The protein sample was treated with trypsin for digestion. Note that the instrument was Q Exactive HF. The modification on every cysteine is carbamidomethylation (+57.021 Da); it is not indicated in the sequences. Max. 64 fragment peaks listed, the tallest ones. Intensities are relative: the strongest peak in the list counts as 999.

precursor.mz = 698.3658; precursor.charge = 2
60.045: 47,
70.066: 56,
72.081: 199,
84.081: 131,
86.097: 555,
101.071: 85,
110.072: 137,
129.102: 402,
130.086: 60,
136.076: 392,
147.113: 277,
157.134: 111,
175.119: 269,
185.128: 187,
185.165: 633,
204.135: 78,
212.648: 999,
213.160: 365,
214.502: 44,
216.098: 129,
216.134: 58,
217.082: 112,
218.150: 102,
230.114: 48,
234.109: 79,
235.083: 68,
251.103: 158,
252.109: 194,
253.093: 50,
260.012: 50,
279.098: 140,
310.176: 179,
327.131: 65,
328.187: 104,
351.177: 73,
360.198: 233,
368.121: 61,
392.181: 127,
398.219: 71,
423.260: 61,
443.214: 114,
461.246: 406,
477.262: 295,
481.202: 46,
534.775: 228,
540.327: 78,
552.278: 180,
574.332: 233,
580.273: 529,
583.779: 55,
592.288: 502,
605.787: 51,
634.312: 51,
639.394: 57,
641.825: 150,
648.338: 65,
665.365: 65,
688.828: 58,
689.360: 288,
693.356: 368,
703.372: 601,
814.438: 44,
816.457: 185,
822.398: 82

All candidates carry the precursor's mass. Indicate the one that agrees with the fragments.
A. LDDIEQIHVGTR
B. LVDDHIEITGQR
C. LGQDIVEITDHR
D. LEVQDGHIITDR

B - LVDDHIEITGQR. How many b and y ions does each candidate match? 2 for A, 16 for B, 2 for C and 2 for D.

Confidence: confident, 99%
Peak annotations:
185.165 → a2
703.372 → y6
86.097 → immonium L/I
580.273 → b5
592.288 → y10 2+
461.246 → y4
693.356 → b6
213.160 → b2
477.262 → y8 2+
689.360 → prec-H2O 2+
175.119 → y1
574.332 → y5
360.198 → y3
534.775 → y9 2+
72.081 → immonium V
816.457 → y7
552.278 → a5
310.176 → b3-H2O
641.825 → y11 2+
110.072 → immonium H
443.214 → b4
328.187 → b3
101.071 → immonium Q
822.398 → b7
665.365 → a6
368.121 → int. DDH
583.779 → y10-NH3 2+
253.093 → int. DH
481.202 → int. DDHI